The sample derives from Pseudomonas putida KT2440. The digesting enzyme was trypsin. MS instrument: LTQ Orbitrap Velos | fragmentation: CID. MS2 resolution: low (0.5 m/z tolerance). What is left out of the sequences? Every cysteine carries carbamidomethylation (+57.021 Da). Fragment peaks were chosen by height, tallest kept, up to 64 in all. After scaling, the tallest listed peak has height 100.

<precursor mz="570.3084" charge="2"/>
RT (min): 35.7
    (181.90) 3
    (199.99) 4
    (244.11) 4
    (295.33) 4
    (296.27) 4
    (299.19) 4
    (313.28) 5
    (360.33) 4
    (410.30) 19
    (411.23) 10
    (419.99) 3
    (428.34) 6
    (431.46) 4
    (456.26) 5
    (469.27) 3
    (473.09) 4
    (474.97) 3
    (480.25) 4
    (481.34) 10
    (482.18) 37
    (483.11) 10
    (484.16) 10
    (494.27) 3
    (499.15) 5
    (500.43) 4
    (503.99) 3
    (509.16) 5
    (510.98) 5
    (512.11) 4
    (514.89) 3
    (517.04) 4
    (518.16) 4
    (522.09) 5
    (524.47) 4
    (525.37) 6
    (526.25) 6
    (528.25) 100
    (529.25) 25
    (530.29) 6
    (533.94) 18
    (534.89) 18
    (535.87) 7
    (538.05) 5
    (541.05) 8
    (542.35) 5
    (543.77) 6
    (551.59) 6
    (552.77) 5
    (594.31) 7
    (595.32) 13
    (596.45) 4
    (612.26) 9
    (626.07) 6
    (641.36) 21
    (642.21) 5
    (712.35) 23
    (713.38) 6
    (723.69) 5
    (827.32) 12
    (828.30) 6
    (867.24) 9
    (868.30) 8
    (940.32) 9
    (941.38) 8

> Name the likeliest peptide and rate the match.
1. QAIDALPAGQR (high, 99%)

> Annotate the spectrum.
199.99  b2
313.28  b3
482.18  b5-NH3
483.11  b5-NH3 iso1
499.15  b5
528.25  y5
529.25  y5 iso1
594.31  b6-H2O
595.32  b6-NH3
596.45  b6-NH3 iso1
612.26  b6
641.36  y6
642.21  y6 iso1
712.35  y7
713.38  y7 iso1
827.32  y8
828.30  y8 iso1
940.32  y9

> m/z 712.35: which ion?
m/z 712.35 is assigned as y7, that is, the last 7 residues (ALPAGQR), charge 1+.

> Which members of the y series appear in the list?
y5, y6, y7, y8 and y9.